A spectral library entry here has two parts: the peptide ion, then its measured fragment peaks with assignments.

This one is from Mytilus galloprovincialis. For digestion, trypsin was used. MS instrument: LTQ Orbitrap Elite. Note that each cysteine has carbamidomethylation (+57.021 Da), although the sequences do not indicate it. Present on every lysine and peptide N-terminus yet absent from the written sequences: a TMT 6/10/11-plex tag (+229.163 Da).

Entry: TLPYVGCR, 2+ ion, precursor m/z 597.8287
251.247: 100
255.261: 76
261.268: 72
1039.526: 71
257.255: 70
1037.522: 66
751.355: 65 (y6)
444.302: 46 (b2)
704.417: 44 (b4)
230.170: 44 (intact tag)
331.218: 38 (b1)
259.274: 34
864.435: 26 (y7)
261.123: 26
676.424: 26 (a4)
110.071: 25
734.328: 23 (y6-NH3)
1036.522: 21
175.119: 19 (y1)
965.483: 18
303.222: 15 (a1)
375.145: 14 (y3-NH3)
233.128: 12
360.191: 12 (int(PYV))
1022.499: 12
635.237: 11
491.238: 10 (y4)
416.307: 10 (a2)
619.398: 9
218.059: 8
136.076: 7 (immonium Y)
775.487: 7 (a5)
287.191: 7
456.338: 7
158.092: 7 (y1-NH3)
654.300: 7 (y5)
188.160: 7
257.267: 7
706.435: 7
803.484: 6 (b5)
474.213: 6 (y4-NH3)
173.149: 6
860.506: 6 (b6)
1020.506: 6
317.127: 5 (int(VGC))
116.070: 5
211.144: 4
392.170: 4 (y3)
343.255: 4
248.181: 4
133.043: 4 (immonium C(cam))
691.382: 4
725.898: 4
993.491: 4
691.318: 4
426.288: 4 (b2-H2O)
112.087: 3 (immonium R-NH3)
625.550: 3
785.511: 3
895.022: 3
372.281: 3
640.365: 3
761.158: 3
335.148: 3 (y2)
688.422: 3
662.662: 3
186.153: 3
660.334: 3
778.068: 3
577.353: 3
488.883: 3
295.246: 3
226.088: 3
529.866: 3
265.955: 3
466.756: 3
521.776: 3
499.153: 2
346.571: 2
315.258: 2
299.733: 2
274.887: 2
286.357: 2
397.710: 2
345.165: 2
400.275: 2
338.070: 2
376.275: 2
303.600: 2
201.211: 2
277.665: 2
292.167: 2
275.116: 2
219.234: 2
303.910: 2
190.112: 2
133.226: 2
196.996: 2
189.688: 2
132.141: 2
Assignment confidence: 0.99

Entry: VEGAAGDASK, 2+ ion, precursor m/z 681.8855
259.274: 100
1205.640: 93
251.248: 84
255.261: 82
230.170: 80 (intact tag)
1204.637: 36
534.343: 32 (y3)
1034.524: 31 (y9)
1208.655: 29
829.424: 26 (b7)
777.428: 18 (y6)
458.282: 17 (b2)
905.485: 16 (y8)
301.244: 16 (a1)
558.343: 15 (a4)
515.304: 14 (b3)
329.238: 14 (b1)
1095.777: 11
1250.207: 10
463.309: 10 (y2)
706.392: 10 (y5)
1133.602: 9
1130.993: 9
586.339: 9 (b4)
1063.271: 9
504.341: 9
497.278: 8
703.513: 8
376.274: 8 (y1)
573.065: 7
746.034: 7
742.456: 7
188.160: 7
423.437: 7
280.501: 7
571.326: 7
574.512: 7
429.088: 6
298.505: 6
425.870: 6
266.698: 6
349.735: 6
330.078: 6
429.804: 6
106.614: 6
153.936: 5
175.817: 5
229.022: 5
383.314: 5
195.777: 5
161.499: 5
196.934: 5
159.638: 5
112.906: 5
138.620: 5
208.495: 5
156.541: 5
164.165: 5
201.632: 5
120.337: 4
174.847: 4
136.450: 4
110.431: 4
194.808: 4
172.661: 4
173.561: 4
106.903: 4
142.192: 4
138.944: 4
Assignment confidence: 0.99

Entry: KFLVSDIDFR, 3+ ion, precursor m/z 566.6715
322.188: 100 (y2)
261.269: 70
253.242: 54
257.255: 52
120.081: 26 (immonium F)
230.170: 22 (intact tag)
175.119: 19 (y1)
1148.691: 17
1383.750: 13
305.161: 11 (y2-NH3)
110.071: 11
550.299: 11 (y4)
752.359: 11 (y6)
851.426: 9 (y7)
991.581: 8
1387.766: 8
1381.747: 7
1111.579: 7 (y9)
964.510: 7 (y8)
993.591: 6
1376.829: 6 (b8)
1542.881: 6
190.098: 6
1221.705: 6
158.093: 5 (y1-NH3)
1219.703: 5
1539.873: 5
587.428: 5 (b1)
847.581: 5 (b3)
690.457: 4
235.108: 4
248.181: 3
430.304: 3
1218.689: 3
1153.742: 3
433.296: 3
990.587: 3
1386.746: 3
132.141: 3
692.461: 3
662.460: 3
863.615: 3
578.373: 3
1390.748: 3
112.087: 3 (immonium R-NH3)
410.297: 3
102.055: 2
116.071: 2
734.498: 2 (b2)
1389.769: 2
303.178: 2
353.755: 2
115.086: 2
367.753: 2 (b2++)
431.178: 2 (int(SDID))
771.442: 2
420.189: 2 (y3-NH3)
985.491: 2
790.527: 2
188.160: 2
946.644: 2 (b4)
201.124: 2
247.197: 2
183.149: 2
429.302: 2
1149.711: 2
689.456: 2
261.160: 2
788.521: 2
1223.695: 2
1147.656: 2
1121.590: 2
576.371: 2
665.324: 2 (y5)
548.373: 2
351.312: 2
173.149: 2
287.151: 2
945.506: 2
706.503: 2 (a2)
280.221: 1
376.276: 1
750.469: 1
546.381: 1
1364.713: 1
1371.724: 1
437.214: 1 (y3)
330.270: 1
429.089: 1
186.153: 1
517.342: 1 (b5++)
229.119: 1
1689.583: 1
819.583: 1 (a3)
616.313: 1
201.087: 1
263.103: 1
648.299: 1 (y5-NH3)
294.218: 1 (b1++)
411.247: 1
Assignment confidence: 0.99

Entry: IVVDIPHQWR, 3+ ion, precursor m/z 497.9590
656.419: 100 (b4)
723.368: 49 (y5)
626.315: 39 (y4)
442.322: 30 (b2)
343.254: 21 (b1)
230.170: 18 (intact tag)
261.268: 16
251.248: 16
489.257: 15 (y3)
110.071: 15 (immonium H)
235.119: 13 (int(PH))
259.274: 11
257.255: 9
175.119: 7 (y1)
706.343: 7 (y5-NH3)
315.261: 7 (a1)
609.290: 7 (y4-NH3)
1330.208: 6
253.243: 6
166.061: 6
584.435: 6
769.502: 6 (b5)
541.393: 6 (b3)
971.557: 5
361.198: 5 (y2)
266.125: 5 (int(HQ))
957.809: 5
577.336: 4
1379.284: 4
773.040: 4
909.295: 4
171.900: 4
505.578: 4
822.448: 4
866.006: 4
920.948: 4
420.728: 4
155.092: 4
573.681: 4
692.492: 3
583.917: 3
505.899: 3
136.076: 3
576.194: 3
252.840: 3
363.179: 3 (int(PHQ))
396.488: 3
419.649: 3
447.878: 3
259.308: 3
547.066: 3
617.212: 3
582.033: 3
102.135: 3
537.343: 3
273.981: 3
455.392: 3
275.020: 3
580.024: 3
120.081: 3
186.502: 3
243.021: 3
171.101: 3
204.854: 3
234.510: 3
178.045: 3
184.452: 3
111.573: 3
283.607: 3
219.892: 3
231.451: 3
106.033: 2
110.545: 2
220.559: 2
101.363: 2
164.004: 2
117.047: 2
106.895: 2
Assignment confidence: 0.99

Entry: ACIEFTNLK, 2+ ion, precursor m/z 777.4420
255.261: 100
257.255: 85
259.274: 82
253.242: 80
230.170: 66 (intact tag)
1396.742: 40
703.365: 32 (b4)
461.238: 24 (b2)
1065.525: 23 (b7)
1398.762: 21
850.434: 18 (b5)
376.276: 17 (y1)
980.563: 16 (y6)
574.323: 15 (b3)
301.207: 14 (b1)
704.451: 14 (y4)
951.481: 14 (b6)
851.516: 12 (y5)
822.437: 12 (a5)
489.360: 11 (y2)
546.327: 11 (a3)
273.212: 10 (a1)
675.368: 10 (a4)
1178.607: 10 (b8)
603.403: 9 (y3)
1253.666: 8 (y8)
433.243: 8 (a2)
1379.721: 8
257.267: 8
684.420: 7
188.160: 6
1395.742: 6
1381.719: 5
1324.705: 5
1400.744: 5
136.075: 5
1093.643: 4 (y7)
1196.612: 4
1545.762: 4
173.149: 4
246.127: 4
159.092: 4
403.164: 4 (int(CIE))
933.468: 3 (b6-H2O)
349.305: 3
1037.524: 3 (a7)
315.259: 3
923.482: 3 (a6)
570.382: 3
343.255: 3
442.322: 3
783.489: 3
1381.320: 3
907.452: 3
386.259: 3
741.466: 2
586.378: 2 (y3-NH3)
229.166: 2
1548.378: 2
363.166: 2 (int(FTN))
1315.628: 2
1518.398: 2
1228.185: 2
120.081: 2 (immonium F)
133.043: 2 (immonium C(cam))
1142.156: 2
1270.885: 2
1133.879: 2
1287.311: 2
176.159: 2
1217.171: 2
1097.559: 2
1134.205: 2
968.513: 2
1213.434: 2
997.750: 2
962.531: 2
772.307: 2
330.270: 2
370.229: 2
767.406: 2
100.097: 2
619.957: 2
694.388: 2
414.161: 2
409.726: 2
799.700: 2
123.738: 2
714.203: 2
313.245: 2
931.575: 2
741.409: 2
492.208: 2 (int(EFTN))
536.666: 2
631.246: 2
718.569: 2
446.170: 2
605.672: 2
457.285: 2
476.222: 1
Assignment confidence: 0.99

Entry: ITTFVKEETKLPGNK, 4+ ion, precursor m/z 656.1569
257.255: 100
261.268: 92
251.247: 92
230.170: 63 (intact tag)
644.392: 58 (y4)
343.254: 12 (b1)
376.276: 11 (y1)
1153.615: 10
110.070: 9
1155.671: 9
253.254: 8
757.476: 8 (y5)
315.259: 7 (a1)
692.414: 6 (b4)
545.348: 6 (b3)
188.159: 6
547.339: 6 (y3)
132.141: 4
120.081: 4 (immonium F)
Assignment confidence: 0.99